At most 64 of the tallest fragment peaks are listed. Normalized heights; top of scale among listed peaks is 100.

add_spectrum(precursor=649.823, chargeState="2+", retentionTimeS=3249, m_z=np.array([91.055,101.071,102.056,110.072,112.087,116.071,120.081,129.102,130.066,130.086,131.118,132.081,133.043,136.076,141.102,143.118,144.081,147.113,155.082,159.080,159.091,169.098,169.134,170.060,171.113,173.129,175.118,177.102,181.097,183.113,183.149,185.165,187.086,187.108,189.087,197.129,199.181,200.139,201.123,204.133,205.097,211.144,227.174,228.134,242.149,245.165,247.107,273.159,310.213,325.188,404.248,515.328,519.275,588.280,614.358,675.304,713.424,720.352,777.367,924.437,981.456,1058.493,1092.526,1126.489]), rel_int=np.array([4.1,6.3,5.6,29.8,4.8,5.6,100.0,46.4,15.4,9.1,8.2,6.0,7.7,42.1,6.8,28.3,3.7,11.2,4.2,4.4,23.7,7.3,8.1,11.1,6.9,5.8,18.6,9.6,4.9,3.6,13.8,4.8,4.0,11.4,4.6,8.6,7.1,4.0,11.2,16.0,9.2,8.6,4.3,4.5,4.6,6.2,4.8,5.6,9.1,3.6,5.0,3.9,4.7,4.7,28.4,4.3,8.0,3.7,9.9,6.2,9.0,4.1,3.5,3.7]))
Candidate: GIFGFGNSDSIGK (prob. 0.99)
PTMs: none; Formula: C58H87N15O19; Share of listed intensity explained: 39%; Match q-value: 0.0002; Neutral mass: 1297.631 Da; Stretches of unproven order: G1-I2, N7-S8, S10-I11
Marked peaks:
147.113,y(1)
204.133,y(2)
404.248,y(4)
519.275,y(5)
720.352,y(7)
777.367,y(8)
924.437,y(9)
981.456,y(10)
171.113,b(2)
129.102,y(1)-H2O
130.086,y(1)-NH3
187.108,y(2)-NH3
143.118,a(2)
120.081,immonium F

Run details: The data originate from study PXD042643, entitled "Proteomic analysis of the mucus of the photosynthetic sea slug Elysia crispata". Species sampled: Elysia crispata. Recorded for this sample: material: mucus; time: adult. Digested with trypsin. Which instrument and fragmentation? Q Exactive and HCD.